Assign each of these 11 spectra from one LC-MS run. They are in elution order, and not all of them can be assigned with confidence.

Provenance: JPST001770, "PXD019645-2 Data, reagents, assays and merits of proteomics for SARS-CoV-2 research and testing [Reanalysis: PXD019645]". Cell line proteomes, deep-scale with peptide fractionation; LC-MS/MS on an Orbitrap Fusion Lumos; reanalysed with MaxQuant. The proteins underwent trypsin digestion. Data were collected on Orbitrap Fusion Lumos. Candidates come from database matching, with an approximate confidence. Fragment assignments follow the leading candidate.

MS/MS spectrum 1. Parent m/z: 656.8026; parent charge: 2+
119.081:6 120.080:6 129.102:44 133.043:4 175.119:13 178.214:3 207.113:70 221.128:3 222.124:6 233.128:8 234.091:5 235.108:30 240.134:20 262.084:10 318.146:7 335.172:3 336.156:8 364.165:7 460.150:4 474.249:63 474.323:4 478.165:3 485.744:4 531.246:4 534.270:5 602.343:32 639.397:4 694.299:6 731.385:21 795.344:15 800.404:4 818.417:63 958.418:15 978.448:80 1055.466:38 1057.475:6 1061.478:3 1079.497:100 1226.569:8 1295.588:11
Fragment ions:
| m/z | ion |
|---|---|
| 364.17 | y_3 +C(cam)GK |
| 534.27 | y_5 +GI |
| 694.30 | y_6 +C(cam) |
| 795.34 | y_7 +T |
| 958.42 | y_8 +Y |
| 1055.47 | y_9 +P |
| 129.10 | y_1-H2O |
| 240.13 | b_2-H2O |
| 133.04 | immonium C(cam) |
Best hit: EKPYTC(cam)GIC(cam)GK
P(correct): 90%
Modified residues: carbamidomethylation on C6 and carbamidomethylation on C9; Monoisotopic mass: 1311.5951 Da; Precursor mass error: -3.4 ppm

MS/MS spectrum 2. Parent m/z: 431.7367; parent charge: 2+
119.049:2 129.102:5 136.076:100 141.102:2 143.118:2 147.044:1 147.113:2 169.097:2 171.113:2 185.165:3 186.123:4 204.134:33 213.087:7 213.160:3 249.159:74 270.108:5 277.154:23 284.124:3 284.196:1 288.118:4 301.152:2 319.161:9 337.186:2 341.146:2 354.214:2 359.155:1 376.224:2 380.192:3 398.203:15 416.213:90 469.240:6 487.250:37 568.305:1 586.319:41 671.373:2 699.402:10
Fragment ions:
| m/z | ion |
|---|---|
| 147.11 | y_1 +K |
| 204.13 | y_2 +G |
| 319.16 | y_3 +D |
| 416.21 | y_4 +P |
| 487.25 | y_5 +A |
| 586.32 | y_6 +V |
| 699.40 | y_7 +L |
| 277.15 | b_2 +YL |
| 376.22 | b_3 +V |
| 129.10 | y_1-H2O |
| 186.12 | y_2-H2O |
| 301.15 | y_3-H2O |
| 398.20 | y_4-H2O |
| 469.24 | y_5-H2O |
| 568.31 | y_6-H2O |
| 249.16 | a_2 |
| 141.10 | internal AP-CO |
| 143.12 | internal VA-CO |
| 169.10 | internal AP |
| 171.11 | internal VA |
| 185.17 | internal LV-CO |
| 213.09 | internal PD |
| 213.16 | internal LV |
| 270.11 | internal PDG |
| 284.12 | internal APD |
| 284.20 | internal LVA |
| 341.15 | internal APDG |
| 136.08 | immonium Y |
Best hit: YLVAPDGK
P(correct): 99%
Modified residues: none; Monoisotopic mass: 861.4596 Da; Precursor mass error: -0.9 ppm

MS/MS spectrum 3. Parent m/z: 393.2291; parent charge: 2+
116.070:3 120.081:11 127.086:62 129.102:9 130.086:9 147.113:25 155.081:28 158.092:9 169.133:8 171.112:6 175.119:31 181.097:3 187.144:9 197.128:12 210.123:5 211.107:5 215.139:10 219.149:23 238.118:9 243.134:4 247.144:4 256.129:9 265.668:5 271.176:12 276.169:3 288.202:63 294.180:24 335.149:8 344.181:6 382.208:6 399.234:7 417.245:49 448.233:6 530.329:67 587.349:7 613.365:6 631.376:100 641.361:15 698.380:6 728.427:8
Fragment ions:
| m/z | ion |
|---|---|
| 175.12 | y_1 +R |
| 288.20 | y_2 +L |
| 417.25 | y_3 +E |
| 530.33 | y_4 +L |
| 265.67 | y_4 2+ |
| 631.38 | y_5 +T |
| 728.43 | y_6 +P |
| 155.08 | b_2 +GP |
| 256.13 | b_3 +T |
| 158.09 | y_1-NH3 |
| 271.18 | y_2-NH3 |
| 399.23 | y_3-H2O |
| 613.37 | y_5-H2O |
| 238.12 | b_3-H2O |
| 127.09 | a_2 |
| 187.14 | internal TL-CO |
| 197.13 | internal TL-H2O |
| 215.14 | internal TL |
| 243.13 | internal LE |
| 344.18 | internal TLE |
Best hit: GPTLELR
P(correct): 50%
Other possibilities: GPTIELR (confidence 50%)

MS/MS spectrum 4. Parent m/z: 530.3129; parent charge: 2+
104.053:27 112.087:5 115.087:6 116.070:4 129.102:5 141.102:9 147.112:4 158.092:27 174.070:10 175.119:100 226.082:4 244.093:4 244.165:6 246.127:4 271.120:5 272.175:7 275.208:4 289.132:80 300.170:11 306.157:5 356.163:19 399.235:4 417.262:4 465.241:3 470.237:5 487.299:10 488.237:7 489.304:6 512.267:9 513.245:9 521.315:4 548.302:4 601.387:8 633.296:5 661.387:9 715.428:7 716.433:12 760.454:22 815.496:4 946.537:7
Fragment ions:
| m/z | ion |
|---|---|
| 147.11 | y_1 +K |
| 275.21 | y_2 +K |
| 548.30 | y_5 +TGD |
| 661.39 | y_6 +L |
| 760.45 | y_7 +V |
| 946.54 | y_8 +W |
| 300.17 | b_2 +IW |
| 399.24 | b_3 +V |
| 129.10 | y_1-H2O |
| 272.18 | a_2 |
Best hit: IWVLTGDKK
P(correct): 99%
Modified residues: none; Monoisotopic mass: 1058.6124 Da; Precursor mass error: -1.1 ppm

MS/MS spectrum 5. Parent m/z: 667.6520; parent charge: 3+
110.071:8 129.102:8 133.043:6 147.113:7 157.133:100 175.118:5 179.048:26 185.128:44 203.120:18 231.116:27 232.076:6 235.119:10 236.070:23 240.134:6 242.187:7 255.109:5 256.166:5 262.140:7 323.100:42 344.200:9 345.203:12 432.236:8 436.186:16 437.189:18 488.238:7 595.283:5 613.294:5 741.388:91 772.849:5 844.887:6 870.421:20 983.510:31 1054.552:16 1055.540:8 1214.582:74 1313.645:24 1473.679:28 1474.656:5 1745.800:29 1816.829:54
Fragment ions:
| m/z | ion |
|---|---|
| 147.11 | y_1 +K |
| 262.14 | y_2 +D |
| 488.24 | y_4 +PE |
| 741.39 | y_6 +PR |
| 870.42 | y_7 +E |
| 983.51 | y_8 +L |
| 1054.55 | y_9 +A |
| 1214.58 | y_10 +C(cam) |
| 1313.65 | y_11 +V |
| 1473.68 | y_12 +C(cam) |
| 844.89 | y_15 2+ +GSA |
| 1745.80 | y_16 +G |
| 1816.83 | y_17 +A |
| 185.13 | b_2 +AI |
| 256.17 | b_3 +A |
| 129.10 | y_1-H2O |
| 157.13 | a_2 |
| 232.08 | internal AC(cam) |
| 595.28 | internal PRPED |
| 133.04 | immonium C(cam) |
Best hit: AIAGGSAC(cam)VC(cam)ALEPRPEDK
P(correct): 99%
Modified residues: carbamidomethylation on C8 and carbamidomethylation on C10; Monoisotopic mass: 1999.9455 Da; Precursor mass error: -5.7 ppm

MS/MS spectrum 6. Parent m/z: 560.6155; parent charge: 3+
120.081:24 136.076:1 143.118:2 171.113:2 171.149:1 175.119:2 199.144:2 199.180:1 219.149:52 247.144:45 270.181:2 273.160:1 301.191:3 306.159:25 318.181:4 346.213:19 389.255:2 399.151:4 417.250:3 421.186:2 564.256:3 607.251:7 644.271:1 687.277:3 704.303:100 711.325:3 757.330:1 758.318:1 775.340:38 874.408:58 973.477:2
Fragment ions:
| m/z | ion |
|---|---|
| 175.12 | y_1 +R |
| 306.16 | y_2 +M |
| 564.26 | y_5 +GSN |
| 711.33 | y_6 +F |
| 199.18 | a_2 |
| 120.08 | immonium F |
| 136.08 | immonium Y |
Best hit: LLQSHNLYFGSNMR
P(correct): 90%
Modified residues: none; Monoisotopic mass: 1678.8250 Da; Precursor mass error: -0.2 ppm

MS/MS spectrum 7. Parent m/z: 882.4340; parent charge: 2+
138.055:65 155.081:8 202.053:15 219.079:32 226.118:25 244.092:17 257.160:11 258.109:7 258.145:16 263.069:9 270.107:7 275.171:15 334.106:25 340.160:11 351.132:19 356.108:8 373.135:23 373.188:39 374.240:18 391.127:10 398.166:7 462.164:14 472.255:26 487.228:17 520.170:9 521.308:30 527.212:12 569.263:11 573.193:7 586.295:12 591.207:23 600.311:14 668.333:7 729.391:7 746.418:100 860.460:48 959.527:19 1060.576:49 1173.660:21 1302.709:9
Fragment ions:
| m/z | ion |
|---|---|
| 275.17 | y_2 +QK |
| 374.24 | y_3 +V |
| 521.31 | y_4 +F |
| 746.42 | y_6 +PQ |
| 860.46 | y_7 +N |
| 959.53 | y_8 +V |
| 1060.58 | y_9 +T |
| 1173.66 | y_10 +I |
| 1302.71 | y_11 +E |
| 219.08 | b_2 +AM(ox) |
| 334.11 | b_3 +D |
| 462.16 | b_4 +Q |
| 591.21 | b_5 +E |
| 257.16 | y_2-H2O |
| 258.15 | y_2-NH3 |
| 729.39 | y_6-NH3 |
| 155.08 | b_2-CH4SO |
| 270.11 | b_3-CH4SO |
| 398.17 | b_4-CH4SO |
| 527.21 | b_5-CH4SO |
| 573.19 | b_5-H2O |
| 226.12 | internal PQ |
| 244.09 | internal DQ |
| 258.11 | internal QE |
| 263.07 | internal M(ox)D |
| 340.16 | internal NPQ |
| 373.14 | internal DQE |
| 373.19 | internal PQF |
| 391.13 | internal M(ox)DQ |
| 472.26 | internal PQFV |
| 487.23 | internal NPQF |
| 520.17 | internal M(ox)DQE |
| 600.31 | internal PQFVQ |
Best hit: AM(ox)DQEITVNPQFVQK
P(correct): 99%
Modified residues: oxidation on M2; Monoisotopic mass: 1762.8560 Da; Precursor mass error: -1.4 ppm

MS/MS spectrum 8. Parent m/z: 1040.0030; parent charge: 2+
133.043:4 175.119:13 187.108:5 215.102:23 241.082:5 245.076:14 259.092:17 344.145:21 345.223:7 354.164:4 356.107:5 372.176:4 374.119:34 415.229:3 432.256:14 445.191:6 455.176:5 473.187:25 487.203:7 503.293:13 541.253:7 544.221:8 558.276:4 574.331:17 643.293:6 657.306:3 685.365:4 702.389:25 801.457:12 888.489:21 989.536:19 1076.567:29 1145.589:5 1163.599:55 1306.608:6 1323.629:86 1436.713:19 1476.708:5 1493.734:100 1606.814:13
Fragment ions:
| m/z | ion |
|---|---|
| 175.12 | y_1 +R |
| 345.22 | y_3 +GI |
| 432.26 | y_4 +S |
| 503.29 | y_5 +A |
| 574.33 | y_6 +A |
| 702.39 | y_7 +Q |
| 801.46 | y_8 +V |
| 888.49 | y_9 +S |
| 989.54 | y_10 +T |
| 1076.57 | y_11 +S |
| 1163.60 | y_12 +S |
| 1323.63 | y_13 +C(cam) |
| 1436.71 | y_14 +L |
| 1493.73 | y_15 +G |
| 1606.81 | y_16 +I |
| 215.10 | b_2 +VD |
| 344.15 | b_3 +E |
| 473.19 | b_4 +E |
| 643.29 | b_6 +IG |
| 415.23 | y_4-NH3 |
| 685.37 | y_7-NH3 |
| 1145.59 | y_12-H2O |
| 1306.61 | y_13-NH3 |
| 1476.71 | y_15-NH3 |
| 455.18 | b_4-H2O |
| 187.11 | a_2 |
| 445.19 | a_4 |
| 241.08 | internal EE-H2O |
| 245.08 | internal DE |
| 259.09 | internal EE |
| 354.16 | internal EEI-H2O |
| 356.11 | internal DEE-H2O |
| 372.18 | internal EEI |
| 374.12 | internal DEE |
| 487.20 | internal DEEI |
| 133.04 | immonium C(cam) |
Best hit: VDEEIGLC(cam)SSTSVQAASGIR
P(correct): 99%
Modified residues: carbamidomethylation on C8; Monoisotopic mass: 2077.9950 Da; Precursor mass error: -1.7 ppm

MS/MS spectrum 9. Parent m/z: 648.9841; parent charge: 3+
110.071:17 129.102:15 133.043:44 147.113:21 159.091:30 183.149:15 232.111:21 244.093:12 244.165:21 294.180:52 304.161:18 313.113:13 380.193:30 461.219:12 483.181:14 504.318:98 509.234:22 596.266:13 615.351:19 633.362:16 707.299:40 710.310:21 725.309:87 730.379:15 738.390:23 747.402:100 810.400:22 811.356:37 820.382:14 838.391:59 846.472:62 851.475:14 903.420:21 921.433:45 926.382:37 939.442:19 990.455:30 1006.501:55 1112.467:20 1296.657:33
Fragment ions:
| m/z | ion |
|---|---|
| 147.11 | y_1 +K |
| 294.18 | y_2 +F |
| 504.32 | y_4 +PI |
| 633.36 | y_5 +E |
| 747.40 | y_6 +N |
| 846.47 | y_7 +V |
| 1006.50 | y_8 +C(cam) |
| 380.19 | b_3 +ELH |
| 509.23 | b_4 +E |
| 725.31 | b_6 +TD |
| 838.39 | b_7 +L |
| 939.44 | b_8 +T |
| 129.10 | y_1-H2O |
| 615.35 | y_5-H2O |
| 730.38 | y_6-NH3 |
| 707.30 | b_6-H2O |
| 820.38 | b_7-H2O |
| 921.43 | b_8-H2O |
| 461.22 | b_8-H2O 2+ |
| 810.40 | a_7 |
| 244.09 | internal NE |
| 483.18 | internal HETD |
| 110.07 | immonium H |
| 133.04 | immonium C(cam) |
Best hit: ELHETDLTC(cam)VNEPIFK
P(correct): 99%
Modified residues: carbamidomethylation on C9; Monoisotopic mass: 1943.9299 Da; Precursor mass error: +0.3 ppm

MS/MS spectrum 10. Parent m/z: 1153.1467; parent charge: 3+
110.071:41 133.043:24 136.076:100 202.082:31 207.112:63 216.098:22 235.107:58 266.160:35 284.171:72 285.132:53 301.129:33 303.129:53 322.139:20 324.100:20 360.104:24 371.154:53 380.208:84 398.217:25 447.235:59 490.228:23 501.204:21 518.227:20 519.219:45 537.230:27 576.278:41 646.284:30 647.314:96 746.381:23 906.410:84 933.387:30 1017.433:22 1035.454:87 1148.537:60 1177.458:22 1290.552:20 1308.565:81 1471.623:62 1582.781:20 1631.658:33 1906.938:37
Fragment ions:
| m/z | ion |
|---|---|
| 284.17 | y_2 +HK |
| 447.24 | y_3 +Y |
| 576.28 | y_4 +E |
| 647.31 | y_5 +A |
| 746.38 | y_6 +V |
| 906.41 | y_7 +C(cam) |
| 1035.45 | y_8 +E |
| 518.23 | y_8 2+ |
| 1148.54 | y_9 +L |
| 1308.57 | y_10 +C(cam) |
| 1471.62 | y_11 +Y |
| 1631.66 | y_12 +C(cam) |
| 235.11 | b_2 +YA |
| 322.14 | b_3 +S |
| 537.23 | b_5 +NT |
| 266.16 | y_2-H2O |
| 1017.43 | y_8-H2O |
| 1290.55 | y_10-H2O |
| 519.22 | b_5-H2O |
| 207.11 | a_2 |
| 202.08 | internal SN |
| 216.10 | internal NT |
| 301.13 | internal YH |
| 303.13 | internal SNT |
| 324.10 | internal C(cam)Y |
| 360.10 | internal DED |
| 371.15 | internal PSGE |
| 646.28 | internal PSGEFQ |
| 110.07 | immonium H |
| 133.04 | immonium C(cam) |
| 136.08 | immonium Y |
Best hit: YASNTPSGEFQTADEDLC(cam)YC(cam)LEC(cam)VAEYHK
P(correct): 99%
Modified residues: carbamidomethylation on C18, carbamidomethylation on C20 and carbamidomethylation on C23; Monoisotopic mass: 3456.4221 Da; Precursor mass error: -1.1 ppm

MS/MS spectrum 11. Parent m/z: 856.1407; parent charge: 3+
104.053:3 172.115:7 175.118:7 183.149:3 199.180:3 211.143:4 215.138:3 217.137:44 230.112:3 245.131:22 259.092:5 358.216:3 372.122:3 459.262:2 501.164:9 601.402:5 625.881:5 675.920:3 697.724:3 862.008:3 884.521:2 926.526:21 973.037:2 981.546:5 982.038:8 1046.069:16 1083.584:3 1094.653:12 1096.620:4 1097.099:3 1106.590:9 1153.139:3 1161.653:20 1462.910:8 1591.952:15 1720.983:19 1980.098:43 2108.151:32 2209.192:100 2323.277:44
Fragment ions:
| m/z | ion |
|---|---|
| 175.12 | y_1 +R |
| 601.40 | y_5 |
| 884.52 | y_8 +GPE |
| 1094.65 | y_10 +PL |
| 625.88 | y_11 2+ +R |
| 1462.91 | y_13 +IV |
| 1591.95 | y_14 +E |
| 1720.98 | y_15 +E |
| 926.53 | y_16 2+ +M |
| 1980.10 | y_17 +Q |
| 2108.15 | y_18 +Q |
| 2209.19 | y_19 +T |
| 1161.65 | y_20 2+ +I |
| 245.13 | b_2 +MI |
| 358.22 | b_3 +I |
| 459.26 | b_4 +T |
| 981.55 | y_17-H2O 2+ |
| 982.04 | y_17-NH3 2+ |
| 1046.07 | y_18-NH3 2+ |
| 1153.14 | y_20-NH3 2+ |
| 217.14 | a_2 |
| 183.15 | internal PL-CO |
| 211.14 | internal PL |
| 215.14 | internal IT |
| 230.11 | internal TQ |
| 259.09 | internal EE |
| 104.05 | immonium M |
Best hit: MIITQQMEEIVRPLGPESLLLR
P(correct): 99%
Modified residues: none; Monoisotopic mass: 2565.4023 Da; Precursor mass error: -0.8 ppm